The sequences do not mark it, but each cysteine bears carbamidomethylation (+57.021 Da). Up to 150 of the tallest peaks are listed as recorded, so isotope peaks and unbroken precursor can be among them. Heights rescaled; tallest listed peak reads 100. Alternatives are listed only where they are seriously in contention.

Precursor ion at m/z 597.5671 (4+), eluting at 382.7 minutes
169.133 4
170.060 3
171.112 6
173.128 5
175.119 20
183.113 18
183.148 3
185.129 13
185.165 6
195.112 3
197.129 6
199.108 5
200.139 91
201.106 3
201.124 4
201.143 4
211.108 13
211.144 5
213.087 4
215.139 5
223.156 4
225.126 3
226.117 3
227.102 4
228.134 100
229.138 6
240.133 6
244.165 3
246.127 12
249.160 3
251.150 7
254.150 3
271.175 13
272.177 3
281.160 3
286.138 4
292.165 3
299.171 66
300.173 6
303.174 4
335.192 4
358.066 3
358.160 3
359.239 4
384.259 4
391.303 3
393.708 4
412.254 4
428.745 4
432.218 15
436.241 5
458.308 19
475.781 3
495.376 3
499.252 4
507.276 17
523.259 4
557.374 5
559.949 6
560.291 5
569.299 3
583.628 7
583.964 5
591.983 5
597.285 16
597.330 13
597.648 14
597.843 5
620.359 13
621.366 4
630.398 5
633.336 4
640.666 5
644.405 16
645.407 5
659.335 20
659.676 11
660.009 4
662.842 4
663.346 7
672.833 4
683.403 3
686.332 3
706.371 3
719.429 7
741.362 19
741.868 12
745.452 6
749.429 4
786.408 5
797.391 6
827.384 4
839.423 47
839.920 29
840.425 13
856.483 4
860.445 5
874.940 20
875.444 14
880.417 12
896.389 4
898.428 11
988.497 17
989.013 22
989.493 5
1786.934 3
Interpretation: NLAIGGIAPVHNDMQHVIATSTK, firm
Elemental formula: C103H171N31O32S
Error: -1.4 ppm
Matched intensity: 60%
Cleavages seen: 13 of 22
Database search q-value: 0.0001
From protein: Eukaryotic translation initiation factor 3 subunit F (TRIADDRAFT_51319, B3RIH4)
Location: 179-201
Peaks accounted for: 169.133 -> int PV-CO; 171.112 -> int IG; 185.129 -> int LA; 197.129 -> int PV; 200.139 -> a2; 201.143 -> a2 iso1; 211.108 -> b2-NH3; 228.134 -> b2; 229.138 -> b2 iso1; 271.175 -> a3; 272.177 -> a3 iso1; 281.160 -> b3-H2O; 299.171 -> b3; 300.173 -> b3 iso1; 335.192 -> y3; 384.259 -> a4; 412.254 -> b4; 428.745 -> y8^2; 436.241 -> y4; 507.276 -> y5; 559.949 -> y15^3; 583.628 -> y16^3; 583.964 -> y16^3 iso1; 620.359 -> y6; 621.366 -> y6 iso1; 659.335 -> y19^3; 659.676 -> y19^3 iso1; 660.009 -> y19^3 iso2; 672.833 -> y12^2; 719.429 -> y7; 741.362 -> y13^2; 741.868 -> y13^2 iso1; 839.423 -> y15^2; 839.920 -> y15^2 iso1; 840.425 -> y15^2 iso2; 856.483 -> y8; 874.940 -> y16^2; 875.444 -> y16^2 iso1; 988.497 -> y19^2

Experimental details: Organism(s): Trichoplax sp. H2. Sample conditions: material: whole animals. Peptides were produced with trypsin as the protease. Mass spectrometer Q Exactive, fragmentation HCD.